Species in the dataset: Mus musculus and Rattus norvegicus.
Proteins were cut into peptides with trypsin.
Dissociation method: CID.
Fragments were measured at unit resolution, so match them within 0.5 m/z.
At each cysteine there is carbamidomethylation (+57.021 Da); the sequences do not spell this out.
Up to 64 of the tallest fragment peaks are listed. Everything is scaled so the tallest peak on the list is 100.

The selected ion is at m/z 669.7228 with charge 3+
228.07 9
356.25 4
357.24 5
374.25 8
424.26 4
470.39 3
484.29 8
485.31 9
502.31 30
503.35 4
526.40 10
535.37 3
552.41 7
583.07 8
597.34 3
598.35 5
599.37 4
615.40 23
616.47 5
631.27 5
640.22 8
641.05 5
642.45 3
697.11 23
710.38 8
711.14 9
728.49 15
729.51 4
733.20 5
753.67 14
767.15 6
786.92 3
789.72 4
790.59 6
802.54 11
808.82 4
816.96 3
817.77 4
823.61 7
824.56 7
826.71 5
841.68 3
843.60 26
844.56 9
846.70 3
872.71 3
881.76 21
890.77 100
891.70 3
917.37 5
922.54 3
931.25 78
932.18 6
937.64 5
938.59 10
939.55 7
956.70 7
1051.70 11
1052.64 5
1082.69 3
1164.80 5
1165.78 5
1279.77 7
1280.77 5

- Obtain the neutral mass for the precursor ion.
  2006.147 Da [(m/z − 1.00728) × 3].

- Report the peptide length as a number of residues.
  A total of 18 residues.

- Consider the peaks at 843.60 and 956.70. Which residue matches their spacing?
  The gap amounts to 113.10; the matching residue is leucine or isoleucine (L/I) at residue mass 113.08.

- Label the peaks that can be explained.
  * 374.25 = y(3)
* 502.31 = y(4)
* 615.40 = y(5)
* 728.49 = y(6)
* 843.60 = y(7)
* 956.70 = y(8)
* 890.77 = y(16)++
* 228.07 = b(2)
* 424.26 = b(4)
* 552.41 = b(5)
* 710.38 = b(7)
* 823.61 = b(8)
* 1051.70 = b(10)
* 1164.80 = b(11)
* 583.07 = b(11)++
* 697.11 = b(13)++
* 753.67 = b(14)++
* 931.25 = b(17)++
* 357.24 = y(3)-NH3
* 484.29 = y(4)-H2O
* 485.31 = y(4)-NH3
* 598.35 = y(5)-NH3
* 526.40 = b(10)++ or y(9)-H2O++
* 881.76 = b(16)++ or y(16)-H2O++
* 938.59 = b(9) or y(8)-H2O
* 503.35 = y(4) iso1
* 616.47 = y(5) iso1
* 729.51 = y(6) iso1
* 844.56 = y(7) iso1
* 1052.64 = b(10) iso1

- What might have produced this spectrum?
  VQPVQTGLDLLDILQQVK
Est. probability: 0.99
Alternatives: none in contention

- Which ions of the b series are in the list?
  b2, b4, b5, b7, b8, b10, b11, b13, b14 and b17.

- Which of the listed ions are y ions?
  y3, y4, y5, y6, y7, y8 and y16.

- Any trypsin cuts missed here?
  No.